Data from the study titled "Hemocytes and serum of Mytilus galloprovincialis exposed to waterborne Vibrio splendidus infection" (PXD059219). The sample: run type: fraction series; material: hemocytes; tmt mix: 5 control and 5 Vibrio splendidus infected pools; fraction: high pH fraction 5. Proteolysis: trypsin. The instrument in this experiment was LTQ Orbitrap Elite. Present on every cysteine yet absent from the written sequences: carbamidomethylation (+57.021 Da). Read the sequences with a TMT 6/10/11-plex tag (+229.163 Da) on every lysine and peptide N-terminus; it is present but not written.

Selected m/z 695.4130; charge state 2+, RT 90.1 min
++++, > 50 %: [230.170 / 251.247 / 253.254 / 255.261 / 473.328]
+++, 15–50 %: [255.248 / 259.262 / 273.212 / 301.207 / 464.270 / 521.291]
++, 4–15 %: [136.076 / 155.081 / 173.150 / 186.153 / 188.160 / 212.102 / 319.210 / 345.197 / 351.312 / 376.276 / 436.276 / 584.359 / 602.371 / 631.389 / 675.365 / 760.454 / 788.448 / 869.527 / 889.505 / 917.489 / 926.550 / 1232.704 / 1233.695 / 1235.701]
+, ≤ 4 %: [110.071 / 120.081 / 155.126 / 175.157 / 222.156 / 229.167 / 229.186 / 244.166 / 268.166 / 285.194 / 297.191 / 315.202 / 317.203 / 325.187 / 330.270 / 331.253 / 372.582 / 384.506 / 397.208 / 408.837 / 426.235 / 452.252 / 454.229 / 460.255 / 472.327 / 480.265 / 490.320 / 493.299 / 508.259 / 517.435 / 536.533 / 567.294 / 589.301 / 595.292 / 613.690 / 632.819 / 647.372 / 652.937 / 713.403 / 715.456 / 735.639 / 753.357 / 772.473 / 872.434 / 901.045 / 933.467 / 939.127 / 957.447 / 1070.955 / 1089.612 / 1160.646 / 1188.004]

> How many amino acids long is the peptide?
A total of 9 residues.

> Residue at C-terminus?
Lysine, K.

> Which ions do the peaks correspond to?
376.276 y1 +K | 473.328 y2 +P | 602.371 y3 +E | 715.456 y4 +L | 772.473 y5 +G | 869.527 y6 +P | 926.550 y7 +G | 1089.612 y8 +Y | 301.207 b1 +A | 464.270 b2 +Y | 521.291 b3 +G | 675.365 b5 +PG | 788.448 b6 +L | 917.489 b7 +E | 584.359 y3-18 | 273.212 a1 | 436.276 a2 | 493.299 a3 | 647.372 a5 | 760.454 a6 | 212.102 internal GPG | 268.166 internal PGL | 325.187 internal GPGL | 397.208 internal PGLE | 136.076 immonium Y | 230.170 whole tag

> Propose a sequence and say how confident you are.
AYGPGLEPK
How sure: firm